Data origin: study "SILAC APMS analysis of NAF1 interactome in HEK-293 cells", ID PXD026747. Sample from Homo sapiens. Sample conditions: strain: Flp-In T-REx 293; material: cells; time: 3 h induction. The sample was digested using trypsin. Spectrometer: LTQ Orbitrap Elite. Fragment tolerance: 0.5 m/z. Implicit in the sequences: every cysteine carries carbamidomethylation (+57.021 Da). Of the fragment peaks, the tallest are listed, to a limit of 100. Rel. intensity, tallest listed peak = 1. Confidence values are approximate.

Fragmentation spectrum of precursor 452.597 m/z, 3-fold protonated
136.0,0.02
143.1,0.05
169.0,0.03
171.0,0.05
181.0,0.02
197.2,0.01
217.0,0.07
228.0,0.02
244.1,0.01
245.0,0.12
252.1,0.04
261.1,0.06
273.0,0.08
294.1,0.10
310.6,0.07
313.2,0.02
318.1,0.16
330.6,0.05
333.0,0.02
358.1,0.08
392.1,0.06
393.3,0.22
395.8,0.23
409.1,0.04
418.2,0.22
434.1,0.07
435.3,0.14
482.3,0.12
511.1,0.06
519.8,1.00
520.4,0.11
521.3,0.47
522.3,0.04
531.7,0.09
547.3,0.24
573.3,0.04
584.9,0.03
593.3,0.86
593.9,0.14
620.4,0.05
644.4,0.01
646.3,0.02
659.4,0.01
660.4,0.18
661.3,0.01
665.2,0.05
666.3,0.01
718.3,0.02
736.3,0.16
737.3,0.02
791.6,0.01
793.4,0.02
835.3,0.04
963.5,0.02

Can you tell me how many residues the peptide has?
Number of residues: 12.

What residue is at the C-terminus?
Residue: arginine (R).

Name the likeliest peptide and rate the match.
GLFPASYVQVIR(+6.02) [99%]

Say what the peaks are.
a2 (143.1), b2 (171.0), y1 (181.0), y4++ (261.1), y2 (294.1), y5++ (310.6), b3 (318.1), y6++ (392.1), y3 (393.3), b8-H2O++ (409.1), b8++ (418.2), b9++ (482.3), y9++ (519.8), y4 (521.3), y4 iso1 (522.3), b10++ (531.7), b6 (573.3), y10++ (593.3), y5 (620.4), b7-H2O (718.3), b7 (736.3), b7 iso1 (737.3), b8 (835.3), b9 (963.5)